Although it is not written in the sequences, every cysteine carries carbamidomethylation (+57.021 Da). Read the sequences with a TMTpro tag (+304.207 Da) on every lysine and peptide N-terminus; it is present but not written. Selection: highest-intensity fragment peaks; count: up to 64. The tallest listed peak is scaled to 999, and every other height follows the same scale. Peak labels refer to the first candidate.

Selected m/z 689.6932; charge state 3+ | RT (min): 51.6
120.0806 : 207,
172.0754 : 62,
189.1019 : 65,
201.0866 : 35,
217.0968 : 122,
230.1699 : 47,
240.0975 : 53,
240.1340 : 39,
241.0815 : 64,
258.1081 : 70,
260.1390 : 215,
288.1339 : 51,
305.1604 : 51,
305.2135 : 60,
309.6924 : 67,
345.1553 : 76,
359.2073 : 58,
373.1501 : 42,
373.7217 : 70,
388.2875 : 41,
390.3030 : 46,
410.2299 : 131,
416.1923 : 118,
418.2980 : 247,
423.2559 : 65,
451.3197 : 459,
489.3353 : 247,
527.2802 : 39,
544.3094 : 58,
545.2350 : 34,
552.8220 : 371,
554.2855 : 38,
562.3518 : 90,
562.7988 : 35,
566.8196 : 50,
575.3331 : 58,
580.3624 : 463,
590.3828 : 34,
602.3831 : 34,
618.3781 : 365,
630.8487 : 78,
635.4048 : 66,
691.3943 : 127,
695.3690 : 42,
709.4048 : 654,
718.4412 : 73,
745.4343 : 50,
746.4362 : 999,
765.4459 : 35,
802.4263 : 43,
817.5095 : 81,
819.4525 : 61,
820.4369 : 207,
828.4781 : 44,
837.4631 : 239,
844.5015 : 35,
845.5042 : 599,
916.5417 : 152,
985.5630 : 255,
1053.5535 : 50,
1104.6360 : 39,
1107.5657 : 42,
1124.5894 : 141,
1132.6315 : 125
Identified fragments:
* 120.0806 = immonium F
* 201.0866 = internal-AE
* 240.0975 = internal-EQ-H2O
* 258.1081 = internal-EQ
* 305.2135 = cleaved tag
* 390.3030 = a1
* 410.2299 = y4-H2O++
* 418.2980 = b1
* 451.3197 = y1
* 489.3353 = b2
* 527.2802 = y6-H3PO4++
* 562.3518 = y2-H2O
* 562.7988 = y7-H3PO4++
* 580.3624 = y2
* 590.3828 = a3
* 618.3781 = b3
* 691.3943 = y3-H2O
* 709.4048 = y3
* 718.4412 = a4
* 746.4362 = b4
* 817.5095 = a5
* 819.4525 = y4-H2O
* 820.4369 = y4-NH3
* 828.4781 = b5-NH3
* 837.4631 = y4
* 845.5042 = b5
* 916.5417 = b6
* 985.5630 = b7-H3PO4
* 1053.5535 = y6-H3PO4
* 1124.5894 = y7-H3PO4
* 1132.6315 = b8-H3PO4
Top candidate: IAEQVAS(+79.97)FQEEK
ID confidence: 99%
Alternative assignments: none close
Modified residues: phosphorylation on S7
Molecular formula: C76[13C]14H146N17[15N]4O31P
Monoisotopic mass: 2066.0582 Da
Precursor error: -0.2 ppm
Intensity explained: 73%
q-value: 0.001
Precursor neutral mass: 2066.058 Da
Stretches of unproven order: S7-F8

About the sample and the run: Source species: Homo sapiens. Sample conditions: run type: fraction series; extract: Fe-NTA phosphopeptide enrichment; fraction: 4. The sample was digested using trypsin. The spectra come from Orbitrap Ascend, and fragmentation was by HCD.